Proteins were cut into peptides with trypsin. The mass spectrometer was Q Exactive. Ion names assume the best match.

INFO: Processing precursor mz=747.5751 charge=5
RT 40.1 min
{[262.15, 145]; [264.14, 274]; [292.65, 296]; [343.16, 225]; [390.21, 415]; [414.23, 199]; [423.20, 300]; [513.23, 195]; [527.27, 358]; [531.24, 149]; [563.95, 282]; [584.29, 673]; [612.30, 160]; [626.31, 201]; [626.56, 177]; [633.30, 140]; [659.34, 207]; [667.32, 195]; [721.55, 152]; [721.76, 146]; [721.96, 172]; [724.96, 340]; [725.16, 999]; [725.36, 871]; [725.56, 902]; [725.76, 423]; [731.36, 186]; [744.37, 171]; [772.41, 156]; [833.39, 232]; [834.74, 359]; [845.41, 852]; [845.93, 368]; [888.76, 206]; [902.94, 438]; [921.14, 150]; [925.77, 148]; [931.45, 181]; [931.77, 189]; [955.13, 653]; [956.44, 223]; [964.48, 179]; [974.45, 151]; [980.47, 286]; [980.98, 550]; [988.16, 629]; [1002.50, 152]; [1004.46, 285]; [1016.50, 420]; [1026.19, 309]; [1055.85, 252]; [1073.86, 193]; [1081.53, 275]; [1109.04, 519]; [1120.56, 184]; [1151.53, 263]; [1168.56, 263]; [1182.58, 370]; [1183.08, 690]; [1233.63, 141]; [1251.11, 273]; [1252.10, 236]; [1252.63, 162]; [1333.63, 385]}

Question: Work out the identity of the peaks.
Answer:
y2	262.15
y3	390.21
y4	527.27
y4^2+	264.14
y5	584.29
y5^2+	292.65
y6	731.36
y8^2+	423.20
y9	974.45
y12	1333.63
y12^2+	667.32
y15^3+	563.95
y16^2+	902.94
y18^2+	980.98
y19^2+	1016.50
y21^2+	1109.04
y22^2+	1182.58
y23^2+	1251.11
y24^3+	888.76
y25^3+	931.45
y26^3+	955.13
y27^3+	988.16
y30^3+	1073.86
b4	414.23
b7	659.34
int(AGVD)	343.16
y22^2+ iso1	1183.08

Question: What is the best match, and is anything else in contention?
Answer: IKGDTGSLVAQYHFGQAGVDSLRPYVEGGFGHQSR 0.99

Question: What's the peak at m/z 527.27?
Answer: You are looking at y4 at m/z 527.27, which corresponds to the last 4 residues (HQSR), charge 1+.

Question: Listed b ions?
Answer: b4 and b7.

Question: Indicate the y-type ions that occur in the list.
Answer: y2, y3, y4, y5, y6, y8, y9, y12, y15, y16, y18, y19, y21, y22, y23, y24, y25, y26, y27 and y30.

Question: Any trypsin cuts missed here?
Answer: 1, namely after K2.